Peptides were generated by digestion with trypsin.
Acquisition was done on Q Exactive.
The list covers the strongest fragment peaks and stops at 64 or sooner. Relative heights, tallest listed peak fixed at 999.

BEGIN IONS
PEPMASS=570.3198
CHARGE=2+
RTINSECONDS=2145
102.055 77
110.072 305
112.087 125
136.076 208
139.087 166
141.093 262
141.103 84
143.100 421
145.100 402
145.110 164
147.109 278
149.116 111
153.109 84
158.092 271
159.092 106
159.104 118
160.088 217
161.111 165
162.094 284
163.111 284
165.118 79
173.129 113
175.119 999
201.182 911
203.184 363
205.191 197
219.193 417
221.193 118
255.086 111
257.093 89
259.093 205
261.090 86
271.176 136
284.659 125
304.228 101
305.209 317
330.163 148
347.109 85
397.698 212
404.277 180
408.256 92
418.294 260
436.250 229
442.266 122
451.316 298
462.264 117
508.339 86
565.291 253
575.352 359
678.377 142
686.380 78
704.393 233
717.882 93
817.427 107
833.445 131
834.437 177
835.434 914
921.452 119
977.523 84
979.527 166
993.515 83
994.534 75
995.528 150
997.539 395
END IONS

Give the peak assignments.
175.12	y1 +R
462.26	y4 +SSL
575.35	y5 +L
704.39	y6 +E
436.25	b1 +[iTRAQ8plex]-M
565.29	b2 +E
678.38	b3 +L
158.09	y1-NH3
271.18	y2-NH3
686.38	y6-H2O
834.44	b5-H2O
408.26	a1
330.16	int. ELS
102.06	Imm-E
112.09	Imm-R-NH3
305.21	cleaved tag

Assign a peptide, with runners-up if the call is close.
[iTRAQ8plex]-MELSSLR, probability 95%

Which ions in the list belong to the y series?
y1, y4, y5 and y6.

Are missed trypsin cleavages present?
Missed cleavages: none.